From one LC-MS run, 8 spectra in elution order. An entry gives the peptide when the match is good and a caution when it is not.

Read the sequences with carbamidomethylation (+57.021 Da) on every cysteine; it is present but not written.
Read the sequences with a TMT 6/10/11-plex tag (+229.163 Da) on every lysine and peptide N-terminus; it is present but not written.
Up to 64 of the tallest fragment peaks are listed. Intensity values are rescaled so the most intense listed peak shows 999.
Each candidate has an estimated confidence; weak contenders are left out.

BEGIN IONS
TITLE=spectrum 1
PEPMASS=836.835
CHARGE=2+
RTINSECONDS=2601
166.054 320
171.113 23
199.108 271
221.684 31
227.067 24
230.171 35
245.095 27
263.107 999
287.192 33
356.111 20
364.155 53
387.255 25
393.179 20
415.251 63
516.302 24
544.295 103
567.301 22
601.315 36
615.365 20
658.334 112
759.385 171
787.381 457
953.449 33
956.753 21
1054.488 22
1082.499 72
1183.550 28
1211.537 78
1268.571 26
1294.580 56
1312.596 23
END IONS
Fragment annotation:
166.054 y(1)
263.107 y(2)
364.155 y(3)
287.192 b(1)
415.251 b(2)
544.295 b(3)
601.315 b(4)
658.334 b(5)
787.381 b(6)
199.108 y(2)-CH4SO
245.095 y(2)-H2O
953.449 b(8)-H3PO4
1082.499 b(9)-H3PO4
1211.537 b(10)-H3PO4
1312.596 b(11)-H3PO4
387.255 a(2)
516.302 a(3)
759.385 a(6)
230.171 intact tag
Interpretation: GQEGGEPS[Phospho]EETPM[Oxidation]
Reliability: almost certain

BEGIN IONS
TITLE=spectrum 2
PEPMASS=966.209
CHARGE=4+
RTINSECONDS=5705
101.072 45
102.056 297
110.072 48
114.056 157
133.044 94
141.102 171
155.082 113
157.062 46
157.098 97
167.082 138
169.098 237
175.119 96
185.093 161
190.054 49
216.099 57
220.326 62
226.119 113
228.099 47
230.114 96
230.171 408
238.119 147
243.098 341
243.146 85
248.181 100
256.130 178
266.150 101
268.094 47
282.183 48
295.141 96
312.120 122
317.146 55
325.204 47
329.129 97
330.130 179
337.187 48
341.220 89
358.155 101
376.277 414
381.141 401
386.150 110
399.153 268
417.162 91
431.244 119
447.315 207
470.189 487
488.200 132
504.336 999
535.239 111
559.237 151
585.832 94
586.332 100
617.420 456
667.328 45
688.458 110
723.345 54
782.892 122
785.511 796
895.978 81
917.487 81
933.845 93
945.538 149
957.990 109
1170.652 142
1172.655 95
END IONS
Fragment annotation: none
Interpretation: no reliable match

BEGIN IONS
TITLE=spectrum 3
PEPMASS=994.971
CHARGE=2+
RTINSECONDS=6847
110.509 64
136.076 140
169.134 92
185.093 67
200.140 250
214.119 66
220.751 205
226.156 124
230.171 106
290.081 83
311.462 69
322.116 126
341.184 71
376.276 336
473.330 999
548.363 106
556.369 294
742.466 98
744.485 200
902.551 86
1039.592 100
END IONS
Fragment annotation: none
Interpretation: none found

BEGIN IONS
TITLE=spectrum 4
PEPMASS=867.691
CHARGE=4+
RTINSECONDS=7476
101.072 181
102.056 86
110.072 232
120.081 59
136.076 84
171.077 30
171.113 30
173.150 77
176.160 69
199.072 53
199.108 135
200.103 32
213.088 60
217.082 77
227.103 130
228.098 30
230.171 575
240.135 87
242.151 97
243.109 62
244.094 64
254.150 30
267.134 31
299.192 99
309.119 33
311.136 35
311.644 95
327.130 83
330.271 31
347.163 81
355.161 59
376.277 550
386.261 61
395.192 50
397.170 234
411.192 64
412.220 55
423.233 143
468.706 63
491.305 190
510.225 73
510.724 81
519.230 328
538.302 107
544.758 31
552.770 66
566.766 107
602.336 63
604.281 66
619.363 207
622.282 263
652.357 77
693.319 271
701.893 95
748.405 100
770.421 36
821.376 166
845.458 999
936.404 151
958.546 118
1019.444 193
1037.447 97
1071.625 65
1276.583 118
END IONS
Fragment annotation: none
Interpretation: unassigned

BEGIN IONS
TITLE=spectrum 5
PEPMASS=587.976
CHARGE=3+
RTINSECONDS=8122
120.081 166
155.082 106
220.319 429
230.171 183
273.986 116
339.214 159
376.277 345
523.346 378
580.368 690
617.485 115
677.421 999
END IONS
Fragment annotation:
376.277 y(1)
523.346 y(2)
580.368 y(3)
120.081 imm. F
230.171 intact tag
Interpretation: ITDNMFCAGFK
Reliability: more likely than not

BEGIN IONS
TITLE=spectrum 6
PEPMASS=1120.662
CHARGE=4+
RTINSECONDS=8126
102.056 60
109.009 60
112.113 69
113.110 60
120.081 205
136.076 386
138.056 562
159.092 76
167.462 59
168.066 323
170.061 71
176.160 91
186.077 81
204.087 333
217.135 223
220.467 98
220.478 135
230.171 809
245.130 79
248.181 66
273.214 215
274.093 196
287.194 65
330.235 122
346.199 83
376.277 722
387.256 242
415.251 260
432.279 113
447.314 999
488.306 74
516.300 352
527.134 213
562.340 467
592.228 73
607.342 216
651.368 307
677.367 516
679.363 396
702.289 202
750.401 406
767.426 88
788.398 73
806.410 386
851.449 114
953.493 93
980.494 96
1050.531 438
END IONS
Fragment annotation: none
Interpretation: none found

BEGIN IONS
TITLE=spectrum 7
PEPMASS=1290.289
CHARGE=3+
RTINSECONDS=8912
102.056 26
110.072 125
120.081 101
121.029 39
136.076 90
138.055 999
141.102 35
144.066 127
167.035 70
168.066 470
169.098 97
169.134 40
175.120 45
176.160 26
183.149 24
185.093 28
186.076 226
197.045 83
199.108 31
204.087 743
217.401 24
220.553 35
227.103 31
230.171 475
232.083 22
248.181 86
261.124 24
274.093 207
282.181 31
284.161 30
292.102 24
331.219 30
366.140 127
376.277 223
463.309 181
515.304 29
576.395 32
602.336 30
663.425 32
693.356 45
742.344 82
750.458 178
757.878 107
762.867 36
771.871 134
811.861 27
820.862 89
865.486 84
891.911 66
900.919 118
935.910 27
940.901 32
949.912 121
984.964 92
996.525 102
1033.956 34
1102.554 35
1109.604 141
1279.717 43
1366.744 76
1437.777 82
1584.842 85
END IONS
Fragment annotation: none
Interpretation: no reliable match

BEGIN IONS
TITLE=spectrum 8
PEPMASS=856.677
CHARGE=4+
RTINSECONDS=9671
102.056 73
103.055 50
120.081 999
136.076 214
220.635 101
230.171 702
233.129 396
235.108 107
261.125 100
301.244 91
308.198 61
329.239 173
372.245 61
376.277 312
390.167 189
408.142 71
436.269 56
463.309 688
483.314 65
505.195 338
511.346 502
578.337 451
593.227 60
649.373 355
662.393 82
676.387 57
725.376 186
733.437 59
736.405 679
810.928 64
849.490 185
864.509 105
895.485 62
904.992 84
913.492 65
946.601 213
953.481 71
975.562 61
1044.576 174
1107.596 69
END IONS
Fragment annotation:
376.277 y(1)
463.309 y(2)
578.337 y(3)
649.373 y(4)
102.056 imm. E
230.171 intact tag
Interpretation: S[Phospho]MAALT[Phospho]VMAAAPAGMETDRIAIGRADSK
Reliability: about even
Alternatives: SMAALT[Phospho]VMAAAPAGMET[Phospho]DRIAIGRADSK - less likely
Too few site-determining ions to place the modification firmly.

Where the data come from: The specimen is from Mus musculus. Sample details: method: TMT labelled, phosphopeptide enrichment, LC-MS/MS. Protein digestion was performed with trypsin. Which fragmentation method? HCD.